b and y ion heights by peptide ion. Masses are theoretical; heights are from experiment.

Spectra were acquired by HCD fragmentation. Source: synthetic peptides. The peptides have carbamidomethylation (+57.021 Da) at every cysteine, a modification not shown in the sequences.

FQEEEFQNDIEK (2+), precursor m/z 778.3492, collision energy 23
1) 147.113(69) = y_1
2) 276.134(713) = b_2
3) 389.239(57) = y_3
4) 405.177(249) = b_3
5) 504.266(70) = y_4
6) 511.743(5) = y_8 2+
7) 534.219(139) = b_4
8) 618.309(179) = y_5
9) 640.786(37) = y_10 2+
10) 663.262(138) = b_5
11) 704.815(131) = y_11 2+
12) 746.368(210) = y_6
13) 810.330(66) = b_6
14) 893.436(342) = y_7
15) 938.389(47) = b_7
16) 1022.479(269) = y_8
17) 1052.432(14) = b_8
18) 1151.521(351) = y_9
19) 1167.459(35) = b_9
20) 1280.543(999) = b_10
21) 1280.564(999) = y_10
22) 1408.623(6) = y_11
23) 1409.586(42) = b_11

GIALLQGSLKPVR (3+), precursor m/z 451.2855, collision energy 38
1) 171.113(392) = b_2
2) 175.119(387) = y_1
3) 242.150(345) = b_3
4) 250.171(16) = y_4 2+
5) 274.187(18) = y_2
6) 306.713(10) = y_5 2+
7) 350.229(36) = y_6 2+
8) 355.234(17) = b_4
9) 371.240(650) = y_3
10) 378.740(93) = y_7 2+
11) 442.769(171) = y_8 2+
12) 499.335(332) = y_4
13) 555.853(49) = y_10 2+
14) 591.372(17) = y_11 2+
15) 612.419(186) = y_5
16) 699.451(216) = y_6
17) 756.473(999) = y_7
18) 884.531(451) = y_8
19) 997.615(175) = y_9

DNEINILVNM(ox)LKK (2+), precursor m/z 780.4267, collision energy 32
1) 147.113(174) = y_1
2) 230.077(538) = b_2
3) 275.208(56) = y_2
4) 359.120(999) = b_3
5) 472.204(149) = b_4
6) 535.327(48) = y_4
7) 586.247(114) = b_5
8) 601.370(58) = y_10 2+
9) 649.370(170) = y_5
10) 699.331(106) = b_6
11) 748.439(354) = y_6
12) 861.523(469) = y_7
13) 974.607(143) = y_8
14) 1088.650(518) = y_9
15) 1201.734(107) = y_10

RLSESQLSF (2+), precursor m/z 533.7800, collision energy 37
1) 166.086(677) = y_1
2) 243.637(4) = b_4 2+
3) 253.118(462) = y_2
4) 270.192(30) = b_2
5) 287.153(21) = b_5 2+
6) 351.182(7) = b_6 2+
7) 357.224(45) = b_3
8) 366.202(9) = y_3
9) 407.725(7) = b_7 2+
10) 451.241(13) = b_8 2+
11) 486.267(260) = b_4
12) 573.299(236) = b_5
13) 701.358(999) = b_6
14) 814.442(231) = b_7
15) 901.474(103) = b_8

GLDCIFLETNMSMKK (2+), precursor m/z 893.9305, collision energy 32
1) 147.113(86) = y_1
2) 171.113(143) = b_2
3) 275.208(55) = y_2
4) 286.140(179) = b_3
5) 406.248(48) = y_3
6) 446.170(340) = b_4
7) 493.280(182) = y_4
8) 559.254(127) = b_5
9) 706.323(76) = b_6
10) 738.364(139) = y_6
11) 751.364(45) = y_12 2+
12) 808.878(61) = y_13 2+
13) 839.411(390) = y_7
14) 968.454(520) = y_8
15) 1081.538(536) = y_9
16) 1228.606(999) = y_10
17) 1341.691(172) = y_11

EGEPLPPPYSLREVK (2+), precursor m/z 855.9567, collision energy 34
1) 147.113(49) = y_1
2) 187.071(67) = b_2
3) 246.181(27) = y_2
4) 316.114(96) = b_3
5) 413.167(78) = b_4
6) 447.756(10) = y_7 2+
7) 496.282(178) = y_8 2+
8) 526.251(79) = b_5
9) 531.325(25) = y_4
10) 544.809(603) = y_9 2+
11) 593.335(477) = y_10 2+
12) 644.409(15) = y_5
13) 731.441(53) = y_6
14) 894.504(51) = y_7
15) 991.557(328) = y_8
16) 1088.610(367) = y_9
17) 1185.663(999) = y_10
18) 1298.747(36) = y_11
19) 1395.799(67) = y_12

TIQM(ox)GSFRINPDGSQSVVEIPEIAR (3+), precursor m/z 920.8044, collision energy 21
1) 175.119(25) = y_1
2) 215.139(69) = b_2
3) 246.156(41) = y_2
4) 293.171(14) = y_5 2+
5) 343.198(95) = b_3
6) 359.240(17) = y_3
7) 463.769(25) = y_8 2+
8) 488.283(13) = y_4
9) 490.233(53) = b_4
10) 525.774(11) = b_9 2+
11) 547.254(18) = b_5
12) 582.795(95) = b_10 2+
13) 585.336(768) = y_5
14) 620.848(43) = y_11 2+
15) 634.286(21) = b_6
16) 688.835(78) = b_12 2+
17) 692.875(14) = y_13 2+
18) 698.420(277) = y_6
19) 717.346(50) = b_13 2+
20) 760.862(91) = b_14 2+
21) 798.915(390) = y_15 2+
22) 824.891(219) = b_15 2+
23) 827.462(559) = y_7
24) 855.936(75) = y_16 2+
25) 868.407(297) = b_16 2+
26) 912.479(81) = y_17 2+
27) 917.941(336) = b_17 2+
28) 926.531(999) = y_8
29) 937.456(45) = b_8
30) 967.475(231) = b_18 2+
31) 990.529(32) = y_18 2+
32) 1025.599(219) = y_9
33) 1031.997(266) = b_19 2+
34) 1050.540(100) = b_9
35) 1064.063(20) = y_19 2+
36) 1088.539(186) = b_20 2+
37) 1107.579(22) = y_20 2+
38) 1112.631(294) = y_10
39) 1136.090(114) = y_21 2+
40) 1137.065(54) = b_21 2+
41) 1164.583(304) = b_10
42) 1201.586(21) = b_22 2+
43) 1209.608(137) = y_22 2+
44) 1240.690(46) = y_11
45) 1273.637(78) = y_23 2+
46) 1327.722(19) = y_12
47) 1376.663(28) = b_12
48) 1384.743(39) = y_13
49) 1520.716(35) = b_14
50) 1596.823(27) = y_15
51) 1648.775(18) = b_15